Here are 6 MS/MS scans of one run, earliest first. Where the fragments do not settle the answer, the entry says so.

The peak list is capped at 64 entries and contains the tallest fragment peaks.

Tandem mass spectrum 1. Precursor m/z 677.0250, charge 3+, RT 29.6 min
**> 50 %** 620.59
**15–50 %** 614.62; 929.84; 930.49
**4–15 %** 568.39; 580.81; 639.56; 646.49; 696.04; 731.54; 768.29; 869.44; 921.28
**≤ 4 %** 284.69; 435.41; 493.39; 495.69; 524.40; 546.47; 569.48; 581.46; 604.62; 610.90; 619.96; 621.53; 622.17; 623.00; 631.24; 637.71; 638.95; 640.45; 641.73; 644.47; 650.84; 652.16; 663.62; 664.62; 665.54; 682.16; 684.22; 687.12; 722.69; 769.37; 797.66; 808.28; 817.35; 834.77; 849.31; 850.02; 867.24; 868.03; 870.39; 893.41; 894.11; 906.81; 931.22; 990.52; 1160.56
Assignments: {"y16+++": 620.59, "y16-H2O+++": 614.62, "y16++": 929.84, "y5": 568.39, "b13++": 731.54, "y8": 869.44, "y6": 639.56, "y7": 768.29, "b12++": 696.04, "b10++": 580.81, "b11++": 631.24, "y5 isotope": 569.48, "y12++": 684.22, "y8++": 435.41, "b16++": 893.41, "y8 isotope": 870.39, "y6 isotope": 640.45, "y7 isotope": 769.37}
Proposed sequence: VAPEEHPC(+71.04)LLTEAPLNPK (prob. 70%)

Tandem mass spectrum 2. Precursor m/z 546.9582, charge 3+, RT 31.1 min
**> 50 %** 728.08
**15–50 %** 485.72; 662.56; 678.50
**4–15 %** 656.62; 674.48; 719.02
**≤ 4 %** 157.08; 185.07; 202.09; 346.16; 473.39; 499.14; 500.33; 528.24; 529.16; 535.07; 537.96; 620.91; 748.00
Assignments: {"y13++": 728.08, "y12++": 678.50, "y13+++": 485.72, "y13-H2O++": 719.02, "y9++": 528.24, "y11++": 620.91, "b2": 185.07}
Proposed sequence: AIVN(+0.98)GQVEGFPTHLR (prob. 80%)

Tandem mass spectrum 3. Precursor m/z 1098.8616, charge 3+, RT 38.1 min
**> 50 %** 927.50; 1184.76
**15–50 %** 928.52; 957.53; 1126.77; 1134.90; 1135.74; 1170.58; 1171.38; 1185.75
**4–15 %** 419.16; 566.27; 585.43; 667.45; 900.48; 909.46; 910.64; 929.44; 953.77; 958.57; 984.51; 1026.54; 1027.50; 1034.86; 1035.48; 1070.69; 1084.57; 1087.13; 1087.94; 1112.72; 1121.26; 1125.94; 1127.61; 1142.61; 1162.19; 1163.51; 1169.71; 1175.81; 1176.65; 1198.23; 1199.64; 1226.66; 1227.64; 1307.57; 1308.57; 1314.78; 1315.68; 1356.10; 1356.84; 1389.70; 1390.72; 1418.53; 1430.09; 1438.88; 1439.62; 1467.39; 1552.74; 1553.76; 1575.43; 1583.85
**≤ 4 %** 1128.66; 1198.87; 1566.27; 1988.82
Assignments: {"y9": 927.50, "b20++": 1184.76, "y9 isotope": 928.52, "b19++": 1134.90, "b8": 957.53, "b19-NH3++": 1126.77, "b11": 1226.66, "y10": 1026.54, "y21++": 1169.71, "y9-H2O": 909.46, "b19-H2O++": 1125.94, "b20-H2O++": 1175.81, "b11 isotope": 1227.64, "y13": 1307.57, "b22++": 1314.78, "b12": 1389.70, "y10 isotope": 1027.50, "b13": 1552.74, "y11": 1163.51, "b10": 1127.61, "b8 isotope": 958.57, "y7": 667.45, "y13 isotope": 1308.57, "b24++": 1438.88, "y6": 566.27, "b12 isotope": 1390.72, "y19++": 1084.57, "b9": 1070.69, "b13 isotope": 1553.76, "y9-H2O isotope": 910.64, "b25++": 1467.39, "b5": 585.43, "y5": 419.16, "y18++": 1034.86, "b10 isotope": 1128.66}
Proposed sequence: ISRVEAE(+57.02)DLGVYYC(+57.02)FQGSHVPYTFGGGTK (prob. 35%); or ISRVEAED(+57.02)LGVYYC(+57.02)FQGSHVPYTFGGGTK (prob. 30%); or ISRVE(+57.02)AEDLGVYYC(+57.02)FQGSHVPYTFGGGTK (prob. 5%)
These differ only in where the modification sits.

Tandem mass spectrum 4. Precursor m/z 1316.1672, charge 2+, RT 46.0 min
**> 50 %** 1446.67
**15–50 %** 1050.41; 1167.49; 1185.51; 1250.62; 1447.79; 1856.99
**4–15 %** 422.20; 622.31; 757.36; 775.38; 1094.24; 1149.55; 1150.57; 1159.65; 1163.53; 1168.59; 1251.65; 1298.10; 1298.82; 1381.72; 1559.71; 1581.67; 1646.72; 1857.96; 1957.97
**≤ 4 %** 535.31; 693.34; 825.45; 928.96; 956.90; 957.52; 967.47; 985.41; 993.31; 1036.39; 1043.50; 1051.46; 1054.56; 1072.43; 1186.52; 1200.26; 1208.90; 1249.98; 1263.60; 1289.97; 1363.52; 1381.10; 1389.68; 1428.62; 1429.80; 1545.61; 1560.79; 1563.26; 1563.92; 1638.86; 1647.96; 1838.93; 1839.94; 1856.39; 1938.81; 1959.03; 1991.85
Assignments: {"y13": 1446.67, "y17": 1856.99, "b11-H2O": 1167.49, "y11": 1250.62, "y9": 1050.41, "y13 isotope": 1447.79, "b11": 1185.51, "y15": 1646.72, "y14": 1559.71, "y17 isotope": 1857.96, "y18": 1957.97, "b7": 775.38, "y20++": 1094.24, "y3": 422.20, "y21++": 1159.65, "y5": 622.31, "b7-H2O": 757.36, "y11 isotope": 1251.65, "y10": 1163.53, "b13": 1381.72, "b15-H2O": 1563.92, "b9-H2O": 967.47, "b10-H2O": 1054.56, "b9": 985.41, "a9": 957.52, "b10": 1072.43, "y18 isotope": 1959.03, "y9 isotope": 1051.46, "y8": 993.31, "y14 isotope": 1560.79, "y6": 693.34, "y17-H2O": 1838.93, "y13-H2O": 1428.62, "b11 isotope": 1186.52, "y4": 535.31, "y13-H2O isotope": 1429.80, "b16": 1638.86}
Proposed sequence: DVVMTQTPLSLPVSLGD(+57.02)QASISC(+57.02)R (prob. 75%)

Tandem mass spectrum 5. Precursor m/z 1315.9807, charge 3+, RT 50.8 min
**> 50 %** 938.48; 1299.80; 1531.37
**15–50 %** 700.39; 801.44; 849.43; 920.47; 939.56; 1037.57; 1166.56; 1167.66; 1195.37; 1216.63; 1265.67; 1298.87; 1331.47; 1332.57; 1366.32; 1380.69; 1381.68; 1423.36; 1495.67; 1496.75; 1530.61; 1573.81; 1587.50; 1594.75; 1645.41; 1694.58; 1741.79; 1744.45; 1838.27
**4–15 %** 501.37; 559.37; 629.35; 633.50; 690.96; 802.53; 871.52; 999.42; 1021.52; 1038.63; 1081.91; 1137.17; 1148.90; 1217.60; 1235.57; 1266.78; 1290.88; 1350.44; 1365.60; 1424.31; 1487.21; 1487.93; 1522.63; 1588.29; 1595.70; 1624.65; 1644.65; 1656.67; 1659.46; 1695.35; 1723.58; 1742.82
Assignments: {"y8": 938.48, "y10": 1166.56, "y7": 801.44, "y9": 1037.57, "y13": 1495.67, "y11": 1265.67, "y27++": 1587.50, "y6": 700.39, "y12": 1380.69, "y24++": 1423.36, "y8 isotope": 939.56, "b32++": 1838.27, "y26++": 1530.61, "y15": 1741.79, "y13 isotope": 1496.75, "y29++": 1694.58, "y8-H2O": 920.47, "y14": 1594.75, "b11": 1216.63, "y20++": 1195.37, "y12 isotope": 1381.68, "y10 isotope": 1167.66, "y23++": 1365.60, "y5": 629.35, "y28++": 1644.65, "y9 isotope": 1038.63, "y15 isotope": 1742.82, "b29++": 1659.46, "y11 isotope": 1266.78, "b11 isotope": 1217.60, "b15": 1656.67, "y25++": 1487.21, "y7 isotope": 802.53, "y14 isotope": 1595.70, "y4": 501.37, "y12++": 690.96, "y15++": 871.52, "y11++": 633.50, "b5": 559.37, "y18++": 1081.91, "b30++": 1723.58}
Proposed sequence: VTC(+57.02)VVVDISKDDPEVQFSWFVDDVEVHTAQTQPR (prob. 90%)
Bond coverage: 23 of 33

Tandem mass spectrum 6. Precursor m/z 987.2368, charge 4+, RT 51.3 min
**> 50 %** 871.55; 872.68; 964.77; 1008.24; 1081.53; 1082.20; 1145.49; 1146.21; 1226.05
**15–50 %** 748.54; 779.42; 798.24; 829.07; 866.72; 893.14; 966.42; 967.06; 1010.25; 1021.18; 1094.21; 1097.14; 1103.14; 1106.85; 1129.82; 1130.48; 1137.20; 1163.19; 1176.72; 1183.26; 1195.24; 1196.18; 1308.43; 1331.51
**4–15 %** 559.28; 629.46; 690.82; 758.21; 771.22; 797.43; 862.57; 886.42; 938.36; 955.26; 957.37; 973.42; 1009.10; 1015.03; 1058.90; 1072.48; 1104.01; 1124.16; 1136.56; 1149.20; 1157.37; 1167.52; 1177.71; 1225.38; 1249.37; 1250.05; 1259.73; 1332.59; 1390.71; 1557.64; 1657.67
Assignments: {"y16++": 964.77, "y22+++": 872.68, "y17++": 1008.24, "b21++": 1226.05, "y15++": 871.55, "y18++": 1081.53, "y19++": 1145.49, "b15++": 829.07, "y14++": 798.24, "b16++": 893.14, "y28+++": 1097.14, "y30+++": 1163.19, "y26+++": 1021.18, "b17++": 966.42, "y20++": 1195.24, "b12": 1331.51, "y13++": 748.54, "b19++": 1103.14, "y22++": 1308.43, "b14++": 779.42, "b19-H2O++": 1094.21, "b18++": 1010.25, "b20++": 1176.72, "b31+++": 1183.26, "b29+++": 1106.85, "y32+++": 1249.37, "y20+++": 797.43, "y27+++": 1058.90, "b12 isotope": 1332.59, "b24++": 1390.71, "b8": 886.42, "y12++": 690.82, "y5": 629.46, "y19-H2O++": 1136.56, "y8": 938.36, "y18-H2O++": 1072.48, "y21++": 1259.73, "b20-H2O++": 1167.52, "b5": 559.28, "b9": 973.42, "b14": 1557.64}
Proposed sequence: VTC(+57.02)VVVDISKDDPEVQFSWFVDDVEVHTAQTQPR (prob. 65%); or VTC(+57.02)VVVDISKDDPEVQFSWFVDDVEVHTAQTKPR (prob. 25%)
The evidence is split between these peptides.

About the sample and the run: The protease here was trypsin. Instrument: LTQ Orbitrap. Low-resolution MS/MS; allow 0.5 m/z on fragment masses.